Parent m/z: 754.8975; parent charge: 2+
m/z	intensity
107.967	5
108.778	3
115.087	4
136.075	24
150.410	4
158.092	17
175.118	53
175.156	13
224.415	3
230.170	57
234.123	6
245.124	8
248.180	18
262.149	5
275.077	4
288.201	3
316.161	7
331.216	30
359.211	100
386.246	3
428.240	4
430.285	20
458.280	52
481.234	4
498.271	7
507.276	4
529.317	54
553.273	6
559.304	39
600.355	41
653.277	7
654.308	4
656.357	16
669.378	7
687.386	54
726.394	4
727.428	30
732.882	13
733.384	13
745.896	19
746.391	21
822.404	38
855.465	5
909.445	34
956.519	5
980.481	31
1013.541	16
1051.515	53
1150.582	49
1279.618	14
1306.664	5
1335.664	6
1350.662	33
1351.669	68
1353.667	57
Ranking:
#1 [TMT6plex]-EVAASPATGYASR	99%
Formula: C62[13C]4H106N17[15N]O22
Monoisotopic mass: 1507.7834 Da
Mass error: -1.9 ppm
Share of listed intensity explained: 67%
Precursor neutral mass: 1507.780 Da
Order taken from the database: P6-A7, Y10-A11
Interpreted peaks: 175.118 is y1, 262.149 is y2, 553.273 is y5, 654.308 is y6, 822.404 is y8, 909.445 is y9, 980.481 is y10, 1051.515 is y11, 1150.582 is y12, 359.211 is b1, 458.280 is b2, 529.317 is b3, 600.355 is b4, 687.386 is b5, 855.465 is b7, 956.519 is b8, 1013.541 is b9, 158.092 is y1-17, 245.124 is y2-17, 316.161 is y3-17, 669.378 is b5-18, 331.216 is a1, 430.285 is a2, 745.896 is precursor-18^2, 746.391 is precursor-17^2, 136.075 is immonium Y, 230.170 is tag ion

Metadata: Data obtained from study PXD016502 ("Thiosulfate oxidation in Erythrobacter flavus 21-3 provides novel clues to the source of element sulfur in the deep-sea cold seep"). Organism: Qipengyuania flava. The study asks how the cold-seep bacterium Erythrobacter flavus 21-3, which lacks the Sox complex, oxidises thiosulfate and makes zero-valent sulfur. TMT proteomics compared cells grown in 2216E medium with or without 40 mM thiosulfate, harvested at 18 h and 36 h, in three biological replicates. Candidate genes were then tested with knockout mutants. Conditions of this sample: strain: 21-3; genome: CP032228; material: cells; genotype: wild type; medium: 2216E marine broth in artificial seawater. Digest: trypsin. Acquired on Q Exactive Plus with HCD.